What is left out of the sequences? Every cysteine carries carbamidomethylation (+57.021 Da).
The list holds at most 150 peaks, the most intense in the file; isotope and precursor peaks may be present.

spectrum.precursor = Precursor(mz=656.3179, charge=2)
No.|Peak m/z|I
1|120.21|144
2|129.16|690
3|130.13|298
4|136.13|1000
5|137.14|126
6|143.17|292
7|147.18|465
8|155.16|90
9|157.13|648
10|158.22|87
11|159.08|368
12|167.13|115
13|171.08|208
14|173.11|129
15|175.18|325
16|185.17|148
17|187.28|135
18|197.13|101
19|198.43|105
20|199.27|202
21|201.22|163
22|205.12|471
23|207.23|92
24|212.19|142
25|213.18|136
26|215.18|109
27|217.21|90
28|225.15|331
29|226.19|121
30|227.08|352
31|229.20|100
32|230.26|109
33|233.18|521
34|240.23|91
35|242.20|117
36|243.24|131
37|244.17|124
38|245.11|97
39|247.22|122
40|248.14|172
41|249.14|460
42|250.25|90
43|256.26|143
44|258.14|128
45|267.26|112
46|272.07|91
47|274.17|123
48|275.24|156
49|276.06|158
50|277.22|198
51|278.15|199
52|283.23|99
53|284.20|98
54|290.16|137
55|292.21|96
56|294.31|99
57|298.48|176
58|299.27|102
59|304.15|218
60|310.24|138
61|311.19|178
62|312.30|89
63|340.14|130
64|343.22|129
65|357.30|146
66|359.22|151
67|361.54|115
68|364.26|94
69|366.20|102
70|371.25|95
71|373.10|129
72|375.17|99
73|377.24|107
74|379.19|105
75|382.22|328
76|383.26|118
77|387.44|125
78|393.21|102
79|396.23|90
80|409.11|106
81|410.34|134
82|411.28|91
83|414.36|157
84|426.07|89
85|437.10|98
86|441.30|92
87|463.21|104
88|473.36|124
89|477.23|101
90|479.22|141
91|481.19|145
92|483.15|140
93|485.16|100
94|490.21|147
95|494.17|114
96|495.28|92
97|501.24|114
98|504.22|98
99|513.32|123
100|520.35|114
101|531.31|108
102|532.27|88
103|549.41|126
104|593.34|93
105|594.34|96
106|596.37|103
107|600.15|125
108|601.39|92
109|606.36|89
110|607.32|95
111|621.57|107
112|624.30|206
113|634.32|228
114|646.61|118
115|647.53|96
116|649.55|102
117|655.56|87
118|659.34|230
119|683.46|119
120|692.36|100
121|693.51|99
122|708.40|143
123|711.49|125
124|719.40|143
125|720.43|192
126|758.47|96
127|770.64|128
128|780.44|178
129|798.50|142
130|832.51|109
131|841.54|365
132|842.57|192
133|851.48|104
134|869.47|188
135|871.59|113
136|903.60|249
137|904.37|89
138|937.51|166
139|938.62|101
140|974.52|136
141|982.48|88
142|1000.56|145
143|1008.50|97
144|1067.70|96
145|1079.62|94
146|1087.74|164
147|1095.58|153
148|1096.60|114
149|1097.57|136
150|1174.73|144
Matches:
#1 TMAASAASMIETK - firm
Elemental formula: C53H94N14O20S2 | Calculated monoisotopic mass: 1310.6210 Da | Mass error: +0.2 ppm | Cleavages seen: 9 of 12 | From protein: Ankyrin repeat and sterile alpha motif domain containing 1A (Anks1a, A0A8I6AJG9) | Position in protein: 1067-1079 | Species: Rattus norvegicus | Residues whose order the peaks leave open: T1-M2, S5-A7
Peak assignments: [(129.16, "y1-H2O"), (147.18, "y1"), (205.12, "a2"), (215.18, "b2-H2O"), (233.18, "b2"), (248.14, "y2"), (304.15, "b3"), (357.30, "b4-H2O"), (375.17, "b4"), (377.24, "y3"), (490.21, "y4"), (621.57, "y5"), (708.40, "y6"), (937.51, "y9"), (938.62, "y9 M+1"), (1008.50, "y10"), (1079.62, "y11")]

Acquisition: Sample organism: Rattus norvegicus. The digestion used trypsin. Acquisition was done on Orbitrap Fusion. Fragment tolerance: 0.5 m/z.